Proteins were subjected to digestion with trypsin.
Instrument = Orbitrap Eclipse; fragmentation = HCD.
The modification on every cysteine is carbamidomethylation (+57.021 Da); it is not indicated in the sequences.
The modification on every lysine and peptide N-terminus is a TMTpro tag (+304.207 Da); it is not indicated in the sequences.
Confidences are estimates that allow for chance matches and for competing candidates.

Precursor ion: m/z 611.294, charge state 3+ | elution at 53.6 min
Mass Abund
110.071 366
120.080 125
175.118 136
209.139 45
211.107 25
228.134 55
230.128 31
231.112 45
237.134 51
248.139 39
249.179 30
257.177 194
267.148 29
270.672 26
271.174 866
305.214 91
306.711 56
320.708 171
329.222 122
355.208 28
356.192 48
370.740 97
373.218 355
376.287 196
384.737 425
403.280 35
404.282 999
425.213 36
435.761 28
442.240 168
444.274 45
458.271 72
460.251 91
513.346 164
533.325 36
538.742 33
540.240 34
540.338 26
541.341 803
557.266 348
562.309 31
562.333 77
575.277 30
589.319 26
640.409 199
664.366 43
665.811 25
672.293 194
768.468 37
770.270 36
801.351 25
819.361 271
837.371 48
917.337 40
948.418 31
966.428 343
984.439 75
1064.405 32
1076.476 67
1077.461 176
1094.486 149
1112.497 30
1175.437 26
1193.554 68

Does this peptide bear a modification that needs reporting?
Yes, specifically phosphorylation on S9.

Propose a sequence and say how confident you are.
VHVQFFDDS(ph)PTR
Chance of being right: 99%
Also possible: -

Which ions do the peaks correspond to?
ion	m/z
y1 +R	175.118
y3 +PT	373.218
y6 +DDS(ph)	770.270
y7 +F	917.337
y8 +F	1064.405
b1 +V	404.282
b2 +H	541.341
b2^2	271.174
b3 +V	640.409
b3^2	320.708
b4 +Q	768.468
b4^2	384.737
b5^2 +F	458.271
b7^2 +FD	589.319
y3-H2O	355.208
y3-NH3	356.192
y4-H3PO4	442.240
y5-H3PO4	557.266
y6-H3PO4	672.293
y7-H3PO4	819.361
y8-H3PO4	966.428
y9-H3PO4	1094.486
y9-NH3	1175.437
y10-H3PO4	1193.554
y11-H3PO4^2	665.811
a1	376.287
a2	513.346
int(HV-CO)	209.139
int(VQ)	228.134
int(HV)	237.134
imm. H	110.071
imm. F	120.080
whole tag	305.214

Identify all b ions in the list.
b1, b2, b3, b4, b5 and b7.